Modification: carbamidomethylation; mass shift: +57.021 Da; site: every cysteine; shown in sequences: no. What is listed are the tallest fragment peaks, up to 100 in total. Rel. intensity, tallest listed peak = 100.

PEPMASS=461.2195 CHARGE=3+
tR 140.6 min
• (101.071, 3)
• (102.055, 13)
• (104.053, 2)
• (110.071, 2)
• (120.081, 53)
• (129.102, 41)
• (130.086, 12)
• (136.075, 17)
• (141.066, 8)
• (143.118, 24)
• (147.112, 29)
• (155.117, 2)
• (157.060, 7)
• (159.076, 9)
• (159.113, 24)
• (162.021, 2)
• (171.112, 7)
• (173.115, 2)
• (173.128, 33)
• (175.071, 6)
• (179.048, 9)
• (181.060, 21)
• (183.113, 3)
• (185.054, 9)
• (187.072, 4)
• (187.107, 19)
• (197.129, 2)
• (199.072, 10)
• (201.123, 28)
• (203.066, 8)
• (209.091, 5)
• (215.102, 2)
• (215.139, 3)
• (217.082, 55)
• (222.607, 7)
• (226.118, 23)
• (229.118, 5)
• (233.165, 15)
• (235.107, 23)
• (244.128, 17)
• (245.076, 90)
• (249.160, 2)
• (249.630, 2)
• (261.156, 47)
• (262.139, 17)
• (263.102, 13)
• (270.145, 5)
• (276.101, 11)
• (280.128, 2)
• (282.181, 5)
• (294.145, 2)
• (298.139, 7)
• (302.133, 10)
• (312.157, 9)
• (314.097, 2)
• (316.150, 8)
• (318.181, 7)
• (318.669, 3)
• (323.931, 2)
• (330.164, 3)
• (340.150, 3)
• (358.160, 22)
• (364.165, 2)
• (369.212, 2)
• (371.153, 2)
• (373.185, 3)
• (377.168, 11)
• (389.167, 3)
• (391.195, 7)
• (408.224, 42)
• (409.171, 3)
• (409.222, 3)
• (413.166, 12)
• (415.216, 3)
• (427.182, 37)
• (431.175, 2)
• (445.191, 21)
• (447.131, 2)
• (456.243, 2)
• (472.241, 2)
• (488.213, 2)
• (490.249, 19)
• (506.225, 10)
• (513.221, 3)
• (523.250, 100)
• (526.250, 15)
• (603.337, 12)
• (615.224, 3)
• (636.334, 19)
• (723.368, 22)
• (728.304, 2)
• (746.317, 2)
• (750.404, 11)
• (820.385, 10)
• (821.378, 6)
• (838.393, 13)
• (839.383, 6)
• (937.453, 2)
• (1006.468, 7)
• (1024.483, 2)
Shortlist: {"DEISVDSLDFNK": "confident, 99%"}
Error: -3.0 ppm
Intensity explained: 71%
Bond coverage: 10 of 11
Neutral mass: 1380.637 Da
Order not shown by the fragments: D1-E2
Matched peaks:
  102.055 immonium E
  120.081 immonium F
  129.102 y1-H2O
  130.086 y1-NH3
  147.112 y1
  159.113 int(SV-CO)
  173.128 int(IS-CO)
  175.071 int(DS-CO)
  183.113 int(IS-H2O)
  185.054 int(DS-H2O)
  187.107 int(SV)
  201.123 int(IS)
  203.066 int(DS)
  215.102 int(VD)
  217.082 a2
  229.118 int(LD)
  235.107 int(DF-CO)
  244.128 y2-NH3
  245.076 b2
  261.156 y2
  263.102 int(DF)
  298.139 int(DSL-H2O)
  302.133 int(SVD)
  316.150 int(DSL)
  318.669 y5(2+)
  330.164 a3
  340.150 b3-H2O
  358.160 b3
  389.167 int(SVDS)
  391.195 y3-NH3
  408.224 y3
  415.216 int(ISVD)
  427.182 b4-H2O
  431.175 int(DSLD)
  445.191 b4
  506.225 y4-NH3
  523.250 y4
  526.250 b5-H2O
  636.334 y5
  723.368 y6
  728.304 b7-H2O
  746.317 b7
  820.385 y7-H2O
  838.393 y7
  937.453 y8
  1024.483 y9

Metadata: The material is from Homo sapiens. Cleavage enzyme: trypsin. The fragments were produced by HCD.